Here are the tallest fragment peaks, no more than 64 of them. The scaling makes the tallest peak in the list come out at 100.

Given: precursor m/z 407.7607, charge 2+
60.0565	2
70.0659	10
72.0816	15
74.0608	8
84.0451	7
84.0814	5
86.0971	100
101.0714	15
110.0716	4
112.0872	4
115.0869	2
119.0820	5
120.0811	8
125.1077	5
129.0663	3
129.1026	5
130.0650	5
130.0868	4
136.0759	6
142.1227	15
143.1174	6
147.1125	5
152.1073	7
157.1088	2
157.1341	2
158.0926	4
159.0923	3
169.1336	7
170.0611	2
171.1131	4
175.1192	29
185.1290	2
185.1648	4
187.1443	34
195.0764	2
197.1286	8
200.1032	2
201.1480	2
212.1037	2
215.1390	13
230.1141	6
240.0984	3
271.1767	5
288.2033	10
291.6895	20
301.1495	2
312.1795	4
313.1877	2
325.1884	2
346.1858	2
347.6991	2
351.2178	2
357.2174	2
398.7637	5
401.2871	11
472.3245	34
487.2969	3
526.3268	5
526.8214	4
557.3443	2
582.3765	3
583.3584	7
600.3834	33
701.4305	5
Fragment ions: {"imm T": 74.0608, "imm Q-17": 84.0451, "imm L/I": 86.0971, "imm Q": 101.0714, "imm R-17": 112.0872, "y1-18": 157.1088, "int(AI-28)": 157.1341, "y1-17": 158.0926, "y1": 175.1192, "int(AI)": 185.1290, "a2": 187.1443, "b2-18": 197.1286, "int(QA)": 200.1032, "int(TQ-18)": 212.1037, "b2": 215.1390, "int(TQ)": 230.1141, "y2-17": 271.1767, "y2": 288.2033, "int(TQA)": 301.1495, "int(QAI)": 313.1877, "b3-18": 325.1884, "y6^2+": 351.2178, "y3": 401.2871, "y4": 472.3245, "y5-17": 583.3584, "y5": 600.3834, "y6": 701.4305}
Call: LTQAIIR
Confidence in the match: 0.99
PTMs: none
Elemental formula: C36H67N11O10
Precursor error: -0.5 ppm
Share of listed intensity explained: 65%
Cleavages seen: 6 of 6
Species: Frankia alni
Residues the ladder does not order: none

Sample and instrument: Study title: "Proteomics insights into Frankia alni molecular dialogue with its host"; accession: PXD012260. The origin of the sample is Frankia alni ACN14a. Sample details: strain: ACN14a. Digestion enzyme: trypsin. Data acquired on Q Exactive.